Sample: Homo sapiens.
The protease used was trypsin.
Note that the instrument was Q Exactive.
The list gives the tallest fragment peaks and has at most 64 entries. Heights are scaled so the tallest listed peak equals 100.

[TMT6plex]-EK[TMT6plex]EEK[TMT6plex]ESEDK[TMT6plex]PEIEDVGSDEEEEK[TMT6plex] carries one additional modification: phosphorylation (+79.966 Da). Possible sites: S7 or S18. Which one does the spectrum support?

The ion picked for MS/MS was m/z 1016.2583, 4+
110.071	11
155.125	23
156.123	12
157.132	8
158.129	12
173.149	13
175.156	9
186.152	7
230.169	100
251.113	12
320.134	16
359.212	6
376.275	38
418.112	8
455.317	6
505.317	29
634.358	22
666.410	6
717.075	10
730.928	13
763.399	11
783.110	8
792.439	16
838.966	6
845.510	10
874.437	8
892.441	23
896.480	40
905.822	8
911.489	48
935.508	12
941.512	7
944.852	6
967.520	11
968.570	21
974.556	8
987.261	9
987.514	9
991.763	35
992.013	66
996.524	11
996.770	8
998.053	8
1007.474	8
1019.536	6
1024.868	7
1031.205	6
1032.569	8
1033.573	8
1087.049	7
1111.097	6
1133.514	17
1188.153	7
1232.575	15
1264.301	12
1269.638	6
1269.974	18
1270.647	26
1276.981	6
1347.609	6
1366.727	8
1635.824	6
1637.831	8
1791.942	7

The position is S18, as in [TMT6plex]-EK[TMT6plex]EEK[TMT6plex]ESEDK[TMT6plex]PEIEDVGS[Phospho]DEEEEK[TMT6plex]. ion(s): b(12)+++ at 792.439, b(9)++ at 896.480 and b(15)+++ at 911.489 | fits: S18 | does not fit: S7.

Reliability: 99%
Peak annotations: 230.17: whole tag, 992.01: prec-H3PO4++++ M+1, 911.49: b(15)+++, 896.48: b(9)++, 376.28: y(1), 991.76: prec-H3PO4++++, 505.32: y(2), 892.44: y(5), 634.36: y(3), 1133.51: y(8)-H3PO4, 792.44: b(12)+++, 1232.58: y(9)-H3PO4, 730.93: b(6)++, 763.40: y(4), 717.08: b(10)+++, 845.51: b(3), 974.56: b(4), 1007.47: y(6), 874.44: y(5)-H2O, 1366.73: b(15)++, 1188.15: b(12)++, 1087.05: y(15)-H3PO4++, 1791.94: b(9), 666.41: b(5)++, 838.97: b(8)++, 359.21: b(1), 1347.61: y(10)-H3PO4, 455.32: K[TMT6plex]P internal